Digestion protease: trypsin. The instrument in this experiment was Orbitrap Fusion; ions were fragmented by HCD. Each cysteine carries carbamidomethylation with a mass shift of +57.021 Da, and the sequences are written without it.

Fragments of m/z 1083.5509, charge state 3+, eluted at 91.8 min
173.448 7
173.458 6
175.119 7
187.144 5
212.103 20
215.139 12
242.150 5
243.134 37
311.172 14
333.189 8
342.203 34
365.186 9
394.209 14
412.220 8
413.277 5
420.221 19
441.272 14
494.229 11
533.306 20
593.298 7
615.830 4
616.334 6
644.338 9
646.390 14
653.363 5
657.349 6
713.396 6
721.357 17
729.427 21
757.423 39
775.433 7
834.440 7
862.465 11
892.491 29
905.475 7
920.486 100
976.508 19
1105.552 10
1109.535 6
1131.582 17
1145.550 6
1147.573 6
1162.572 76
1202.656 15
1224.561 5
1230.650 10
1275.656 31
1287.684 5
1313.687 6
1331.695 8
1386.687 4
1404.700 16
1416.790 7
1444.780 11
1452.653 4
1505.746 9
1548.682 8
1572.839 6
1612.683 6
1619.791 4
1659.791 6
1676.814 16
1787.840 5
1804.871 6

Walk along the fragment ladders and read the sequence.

The neutral mass is 3247.631 Da for the 3+ precursor at m/z 1083.5509.

y ladder, starting at 19.018 for water plus a proton, read from the C-terminus:
y1 175.119: +156.101 = R
y3 333.189: +158.070 = perhaps A + S, or G + T (order unknown)
y4 420.221: +87.032 = S
y5 533.306: +113.085 = L/I
y6 646.390: +113.084 = L/I
y7 775.433: +129.043 = E
y8 862.465: +87.032 = S
y9 976.508: +114.043 = N
y10 1105.552: +129.044 = E
y11 1162.572: +57.020 = G
y12 1275.656: +113.084 = L/I
y13 1404.700: +129.044 = E
y14 1505.746: +101.046 = T
y15 1619.791: +114.045 = N
y16 1676.814: +57.023 = G
y17 1804.871: +128.057 = Q
Gap from the last y ion to MH+: 1443.77 = a gap, not read here

With a proton (1.007) as the starting point, the b ladder from the N-terminus reads:
b(n) 644.338: +643.331 = a gap, not read here
b(n) 757.423: +113.085 = L/I
b(n) 920.486: +163.063 = Y
b(n) 1131.582: +211.096 = perhaps N + P (order unknown)
b(n) 1230.650: +99.068 = V
b(n) 1331.695: +101.045 = T
b(n) 1444.780: +113.085 = L/I
b(n) 1572.839: +128.059 = Q

Partial sequence: {643.331}LY{211.096}VTLQGNTELGENSELLS{158.070}R. L = Leu or Ile.

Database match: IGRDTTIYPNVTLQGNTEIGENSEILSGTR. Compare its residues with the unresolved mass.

643.331 = IGRDTT (calculated 643.329)
211.096 = PN (calculated 211.096)
158.070 = GT (calculated 158.069)
The whole peptide comes to 3247.632 Da, against 3247.631 measured.

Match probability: 0.99
Ions assigned: 920.486 [b8] | 1162.572 [y11] | 757.423 [b7] | 1275.656 [y12] | 892.491 [a8] | 729.427 [a7] | 533.306 [y5] | 212.103 [PN internal] | 976.508 [y9] | 420.221 [y4] | 1131.582 [b10] | 1404.700 [y13] | 1676.814 [y16] | 1202.656 [a11] | 311.172 [PNV internal] | 646.390 [y6] | 215.139 [TI internal] | 862.465 [y8] | 1444.780 [b13] | 1105.552 [y10] | 1230.650 [b11] | 1505.746 [y14] | 644.338 [b6] | 1331.695 [b12] | 333.189 [y3] | 412.220 [PNVT internal] | 1416.790 [a13] | 775.433 [y7] | 175.119 [y1] | 1145.550 [y11-NH3] | 1572.839 [b14] | 657.349 [b12-H2O^2+] | 616.334 [b11^2+ 13C] | 1804.871 [y17] | 1313.687 [b12-H2O] | 1659.791 [y16-NH3] | 242.150 [LQ internal] | 653.363 [PNVTLQ internal] | 187.144 [TI-CO internal] | 1787.840 [y17-NH3] | 615.830 [b11^2+] | 1619.791 [y15] | 1386.687 [y13-H2O]
Likely interfering peptide: IEVVICNNDGM[+15.9949]ALGAVESMK, 2+, precursor 1083.52. Ions: 243.134 [b2] | 342.203 [b3] | 365.186 [y3] | 441.272 [b4] | 494.229 [y4] | 593.298 [y5] | 721.357 [y7] | 834.440 [y8] | 905.475 [y9] | 1109.535 [y11] | 1224.561 [y12] | 1452.653 [y14] | 1612.683 [y15]